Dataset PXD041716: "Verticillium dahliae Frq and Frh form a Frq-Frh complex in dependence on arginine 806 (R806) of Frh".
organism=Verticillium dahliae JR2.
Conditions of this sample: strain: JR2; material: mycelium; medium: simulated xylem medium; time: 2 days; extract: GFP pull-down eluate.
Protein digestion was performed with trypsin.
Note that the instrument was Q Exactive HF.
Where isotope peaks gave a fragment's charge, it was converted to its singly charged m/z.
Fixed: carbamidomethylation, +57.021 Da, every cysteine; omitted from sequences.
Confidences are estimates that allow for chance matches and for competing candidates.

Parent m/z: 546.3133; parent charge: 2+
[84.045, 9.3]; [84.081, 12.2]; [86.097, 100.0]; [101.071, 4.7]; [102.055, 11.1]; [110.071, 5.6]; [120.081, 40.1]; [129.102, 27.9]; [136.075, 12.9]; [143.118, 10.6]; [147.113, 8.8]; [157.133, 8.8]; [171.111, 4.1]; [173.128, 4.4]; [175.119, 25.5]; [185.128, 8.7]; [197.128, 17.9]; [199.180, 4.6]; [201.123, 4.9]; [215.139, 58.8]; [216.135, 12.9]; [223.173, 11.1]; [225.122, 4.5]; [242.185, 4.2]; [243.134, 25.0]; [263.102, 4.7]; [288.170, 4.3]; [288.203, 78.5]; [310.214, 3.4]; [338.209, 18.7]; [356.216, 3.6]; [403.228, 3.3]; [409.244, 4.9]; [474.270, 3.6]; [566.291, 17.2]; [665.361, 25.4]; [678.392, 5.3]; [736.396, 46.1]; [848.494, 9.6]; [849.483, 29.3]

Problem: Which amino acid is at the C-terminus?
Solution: Arginine, R.

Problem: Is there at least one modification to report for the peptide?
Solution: Nope.

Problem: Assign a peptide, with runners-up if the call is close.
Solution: EIIAVYDIR - 0.90

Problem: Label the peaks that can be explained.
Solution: 84.045 (immonium E-H2O), 86.097 (immonium L/I), 102.055 (a1), 136.075 (immonium Y), 143.118 (int(AV-CO)), 157.133 (int(IA-CO)), 171.111 (int(AV)), 175.119 (y1), 185.128 (int(IA)), 215.139 (a2), 225.122 (b2-H2O), 243.134 (b2), 288.203 (y2), 338.209 (b3-H2O), 356.216 (b3), 403.228 (y3), 409.244 (b4-H2O), 566.291 (y4), 665.361 (y5), 736.396 (y6), 849.483 (y7)

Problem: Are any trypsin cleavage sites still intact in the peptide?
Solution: Missed cleavages: none.

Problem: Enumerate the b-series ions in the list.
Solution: b2 and b3.

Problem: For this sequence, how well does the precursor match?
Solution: m/z calculated: 546.3084. Resulting error: +9.0 ppm.

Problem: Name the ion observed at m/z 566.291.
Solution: Ion: y4. m/z: 566.291. Corresponds to the last 4 residues (YDIR), charge 1+.